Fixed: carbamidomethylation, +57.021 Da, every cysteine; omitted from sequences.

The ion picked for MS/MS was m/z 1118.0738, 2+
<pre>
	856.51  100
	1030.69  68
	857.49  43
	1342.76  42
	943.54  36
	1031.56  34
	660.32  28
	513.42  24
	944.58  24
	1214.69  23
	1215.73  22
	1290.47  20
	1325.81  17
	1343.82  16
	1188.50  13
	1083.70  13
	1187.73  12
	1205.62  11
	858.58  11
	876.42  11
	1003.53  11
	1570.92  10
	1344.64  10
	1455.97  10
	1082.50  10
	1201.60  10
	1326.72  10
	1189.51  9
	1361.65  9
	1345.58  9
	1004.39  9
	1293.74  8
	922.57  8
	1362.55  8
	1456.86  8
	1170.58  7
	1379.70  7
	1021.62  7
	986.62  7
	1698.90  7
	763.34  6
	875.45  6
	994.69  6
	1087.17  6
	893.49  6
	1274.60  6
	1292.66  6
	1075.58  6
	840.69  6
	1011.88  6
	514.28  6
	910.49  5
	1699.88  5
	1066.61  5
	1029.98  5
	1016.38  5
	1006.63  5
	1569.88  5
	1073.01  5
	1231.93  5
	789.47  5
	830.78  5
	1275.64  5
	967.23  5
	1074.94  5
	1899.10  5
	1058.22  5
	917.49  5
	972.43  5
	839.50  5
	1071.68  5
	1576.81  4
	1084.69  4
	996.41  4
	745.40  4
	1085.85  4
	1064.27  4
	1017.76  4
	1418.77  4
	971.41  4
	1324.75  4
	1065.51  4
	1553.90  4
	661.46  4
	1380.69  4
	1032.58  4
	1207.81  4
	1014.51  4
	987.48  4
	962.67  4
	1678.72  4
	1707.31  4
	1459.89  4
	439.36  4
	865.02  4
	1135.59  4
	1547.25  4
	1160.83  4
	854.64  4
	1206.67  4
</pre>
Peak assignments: 439.36 = y4-NH3; 513.42 = y5; 514.28 = y5 iso1; 660.32 = y6; 661.46 = y6 iso1; 763.34 = b8-NH3; 839.50 = y8-NH3; 856.51 = y8; 857.49 = y8 iso1; 875.45 = b9-H2O; 876.42 = b9-NH3; 893.49 = b9; 922.57 = y17-H2O^2; 943.54 = y9; 944.58 = y9 iso1; 1003.53 = b10-H2O; 1021.62 = b10; 1030.69 = y10; 1031.56 = y10 iso1; 1083.70 = y11-H2O; 1084.69 = y11-H2O iso1; 1187.73 = b12-H2O; 1188.50 = b12-NH3; 1189.51 = b12-NH3 iso1; 1205.62 = b12; 1206.67 = b12 iso1; 1214.69 = y12; 1215.73 = y12 iso1; 1274.60 = b13-H2O; 1292.66 = b13; 1324.75 = y13-H2O; 1325.81 = y13-NH3; 1326.72 = y13-NH3 iso1; 1342.76 = y13; 1343.82 = y13 iso1; 1361.65 = b14-H2O; 1379.70 = b14; 1380.69 = b14 iso1; 1455.97 = y14; 1456.86 = y14 iso1; 1569.88 = y15; 1698.90 = y16; 1699.88 = y16 iso1
Sequences that fit: {"SSGAAYENIQLASSPVFGPALR": "99%"}
Modifications: none
Calculated mass: 2234.1331 Da
Bond coverage: 10 of 21
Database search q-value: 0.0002

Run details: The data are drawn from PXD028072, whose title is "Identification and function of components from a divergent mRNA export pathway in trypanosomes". The specimen is from Trypanosoma cruzi Dm28c. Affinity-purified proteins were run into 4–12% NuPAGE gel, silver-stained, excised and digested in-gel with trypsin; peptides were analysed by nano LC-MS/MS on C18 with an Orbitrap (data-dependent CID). Sample conditions: strain: Dm28c; genotype: wild type. The protease here was trypsin. The experiment used LTQ Orbitrap XL ETD as its mass spectrometer. Fragment m/z values are accurate only to about 0.5.